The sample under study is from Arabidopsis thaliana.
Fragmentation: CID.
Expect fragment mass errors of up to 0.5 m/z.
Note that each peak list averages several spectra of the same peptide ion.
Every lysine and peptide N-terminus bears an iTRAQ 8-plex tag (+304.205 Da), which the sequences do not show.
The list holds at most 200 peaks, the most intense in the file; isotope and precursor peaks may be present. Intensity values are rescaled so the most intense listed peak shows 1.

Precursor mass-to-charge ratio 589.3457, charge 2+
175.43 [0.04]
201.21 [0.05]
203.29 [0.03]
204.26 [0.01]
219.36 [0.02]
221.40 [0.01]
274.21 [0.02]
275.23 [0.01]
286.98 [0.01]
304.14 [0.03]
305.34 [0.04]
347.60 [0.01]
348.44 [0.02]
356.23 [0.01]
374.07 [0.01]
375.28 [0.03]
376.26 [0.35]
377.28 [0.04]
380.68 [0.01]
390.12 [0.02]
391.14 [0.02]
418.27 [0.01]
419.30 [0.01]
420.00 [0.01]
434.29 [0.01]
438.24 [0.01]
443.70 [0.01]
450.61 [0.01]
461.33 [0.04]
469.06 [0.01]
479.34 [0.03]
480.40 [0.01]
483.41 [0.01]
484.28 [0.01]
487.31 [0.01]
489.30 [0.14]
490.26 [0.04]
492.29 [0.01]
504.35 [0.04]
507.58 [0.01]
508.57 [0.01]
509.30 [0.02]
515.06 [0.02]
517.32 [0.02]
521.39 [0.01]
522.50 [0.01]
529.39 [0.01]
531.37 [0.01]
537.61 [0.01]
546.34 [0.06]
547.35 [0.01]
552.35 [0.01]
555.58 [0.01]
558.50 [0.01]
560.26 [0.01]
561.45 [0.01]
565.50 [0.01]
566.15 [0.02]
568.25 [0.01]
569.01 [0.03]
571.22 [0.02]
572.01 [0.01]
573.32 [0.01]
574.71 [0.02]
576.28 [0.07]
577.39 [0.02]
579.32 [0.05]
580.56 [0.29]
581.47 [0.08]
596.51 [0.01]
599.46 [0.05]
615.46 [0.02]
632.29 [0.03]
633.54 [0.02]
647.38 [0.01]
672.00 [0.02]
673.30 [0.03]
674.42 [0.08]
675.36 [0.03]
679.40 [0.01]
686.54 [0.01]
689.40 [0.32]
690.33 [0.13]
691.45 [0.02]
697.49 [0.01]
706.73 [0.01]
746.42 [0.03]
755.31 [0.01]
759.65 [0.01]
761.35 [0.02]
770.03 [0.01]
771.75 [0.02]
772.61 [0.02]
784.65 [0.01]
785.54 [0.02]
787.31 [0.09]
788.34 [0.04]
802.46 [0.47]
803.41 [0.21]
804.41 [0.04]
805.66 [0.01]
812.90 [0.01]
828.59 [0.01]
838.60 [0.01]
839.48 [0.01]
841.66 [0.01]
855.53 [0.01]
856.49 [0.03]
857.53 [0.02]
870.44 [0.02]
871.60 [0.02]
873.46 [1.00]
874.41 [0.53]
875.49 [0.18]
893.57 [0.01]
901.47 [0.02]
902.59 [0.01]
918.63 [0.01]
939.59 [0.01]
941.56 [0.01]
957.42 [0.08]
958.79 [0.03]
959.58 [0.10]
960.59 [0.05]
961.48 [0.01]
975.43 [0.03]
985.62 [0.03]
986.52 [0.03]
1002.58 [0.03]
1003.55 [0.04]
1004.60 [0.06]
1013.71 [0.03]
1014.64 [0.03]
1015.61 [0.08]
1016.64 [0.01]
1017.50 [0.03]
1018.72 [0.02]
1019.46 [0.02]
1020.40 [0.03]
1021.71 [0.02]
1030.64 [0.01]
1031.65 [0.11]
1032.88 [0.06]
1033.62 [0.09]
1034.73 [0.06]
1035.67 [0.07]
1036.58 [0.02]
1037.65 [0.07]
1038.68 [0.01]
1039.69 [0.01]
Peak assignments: [(304.14, "y2"), (376.26, "b1"), (377.28, "b1 M+1"), (391.14, "y3"), (461.33, "a2"), (489.30, "b2"), (490.26, "b2 M+1"), (504.35, "y4"), (546.34, "b3"), (547.35, "b3 M+1"), (580.56, "p-H2O 2+"), (632.29, "y5"), (674.42, "b4"), (675.36, "b4 M+1"), (689.40, "y6"), (690.33, "y6 M+1"), (787.31, "b5"), (788.34, "b5 M+1"), (802.46, "y7"), (803.41, "y7 M+1"), (856.49, "b6-H2O"), (985.62, "b7-H2O"), (986.52, "b7-NH3"), (1003.55, "b7")]
Call: ALGQISER
P(correct): 99%
Modified residues: only the fixed ones
Molecular formula: C43[13C]7H88N15[15N]O16
Calculated monoisotopic mass: 1176.6769 Da
Cleavages seen: 7 of 7
Protein: Malate dehydrogenase 1, cytoplasmic (MDH1, P93819)
Species: Arabidopsis thaliana